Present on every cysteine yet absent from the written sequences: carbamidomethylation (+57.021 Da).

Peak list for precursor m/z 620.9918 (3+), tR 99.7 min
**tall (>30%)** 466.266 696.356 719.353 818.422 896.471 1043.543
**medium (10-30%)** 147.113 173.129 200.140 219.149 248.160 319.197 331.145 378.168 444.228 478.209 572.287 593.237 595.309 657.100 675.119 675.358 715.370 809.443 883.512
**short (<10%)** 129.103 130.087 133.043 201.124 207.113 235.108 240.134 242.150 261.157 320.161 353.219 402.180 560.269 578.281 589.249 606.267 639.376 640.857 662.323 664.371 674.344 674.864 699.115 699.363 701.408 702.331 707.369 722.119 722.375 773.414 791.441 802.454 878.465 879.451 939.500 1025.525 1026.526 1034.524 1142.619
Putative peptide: LGCLQFVFSITEFATK
Posterior probability: 99%
Not ruled out: none found
PTMs: only the fixed ones | Elemental formula: C87H133N19O24S | Calculated monoisotopic mass: 1859.9492 Da | Error: +2.4 ppm | Matched intensity: 72% | Cleavages seen: 13 of 15 | Measured neutral mass: 1859.954 Da | Order not shown by the fragments: L1-C3
Ions assigned: 129.103: y1-H2O+, 130.087: y1-NH3+, 133.043: immonium C(cam), 147.113: y1+, 173.129: internal SI-CO, 201.124: internal SI, 207.113: internal FS-CO, 235.108: internal FS, 242.150: internal LQ, 248.160: y2+, 319.197: y3+, 320.161: internal FAT, 331.145: b3+, 378.168: internal TEF, 402.180: internal CLQ, 444.228: b4+, 466.266: y4+, 572.287: b5+, 578.281: y5-NH3+, 595.309: y5+, 696.356: y6+, 702.331: b6-NH3+, 719.353: b6+, 809.443: y7+, 818.422: b7+, 878.465: y8-H2O+, 879.451: y8-NH3+, 896.471: y8+, 1025.525: y9-H2O+, 1026.526: y9-NH3+, 1034.524: b9-H2O+, 1043.543: y9+, 1142.619: y10+

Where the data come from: The sample was prepared from Homo sapiens. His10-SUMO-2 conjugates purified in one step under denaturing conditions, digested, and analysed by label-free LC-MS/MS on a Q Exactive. Sample conditions: strain: U2OS; treatment: hydroxyurea; time: 24 h; extract: His10-SUMO-2 conjugate purification (denaturing). The protein sample was treated with trypsin for digestion. The fragments were produced by HCD.